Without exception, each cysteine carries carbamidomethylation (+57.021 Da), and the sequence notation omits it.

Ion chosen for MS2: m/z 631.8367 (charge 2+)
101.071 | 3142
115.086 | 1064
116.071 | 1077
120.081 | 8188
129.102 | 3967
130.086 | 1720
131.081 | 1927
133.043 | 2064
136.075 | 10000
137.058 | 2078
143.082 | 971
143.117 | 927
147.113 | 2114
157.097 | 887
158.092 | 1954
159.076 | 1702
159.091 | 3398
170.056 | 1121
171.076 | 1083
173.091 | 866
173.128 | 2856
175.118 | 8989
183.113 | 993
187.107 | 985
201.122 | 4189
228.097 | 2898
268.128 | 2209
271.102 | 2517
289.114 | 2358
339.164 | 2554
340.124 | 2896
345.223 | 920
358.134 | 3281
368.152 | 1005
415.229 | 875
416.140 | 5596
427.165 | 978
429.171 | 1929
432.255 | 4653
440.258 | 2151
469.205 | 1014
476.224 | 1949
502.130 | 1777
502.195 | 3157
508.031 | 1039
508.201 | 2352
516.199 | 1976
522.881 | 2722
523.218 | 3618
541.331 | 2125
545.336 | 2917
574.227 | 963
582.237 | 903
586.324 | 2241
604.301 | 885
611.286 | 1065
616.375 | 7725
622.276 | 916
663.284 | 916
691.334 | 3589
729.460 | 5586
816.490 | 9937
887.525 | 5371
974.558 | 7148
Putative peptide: (carb)-SGTSASLAISGLR
Estimated confidence: highly likely
Modifications: carbamylation on the N-terminus | Theoretical neutral mass: 1261.6626 Da | Explained intensity: 39% | Bond coverage: 9 of 12 | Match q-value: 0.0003 | Source protein: Immunoglobulin lambda variable 1-47 (IGLV1-47, P01700) | Residues: 87-99 | Measured neutral mass: 1261.659 Da
Interpreted peaks: 158.092 y1-NH3, 170.056 b2-H2O, 175.118 y1, 271.102 b3-H2O, 289.114 b3, 345.223 y3, 358.134 b4-H2O, 415.229 y4-NH3, 429.171 b5-H2O, 432.255 y4, 516.199 b6-H2O, 545.336 y5, 616.375 y6, 729.460 y7, 816.490 y8, 887.525 y9, 974.558 y10

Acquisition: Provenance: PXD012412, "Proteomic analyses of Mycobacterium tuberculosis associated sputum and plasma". The study covers Mycobacterium tuberculosis and Homo sapiens. Sample conditions: extract: FASP tryptic digest. The proteins had been digested by trypsin. Instrument and fragmentation method: Q Exactive, HCD.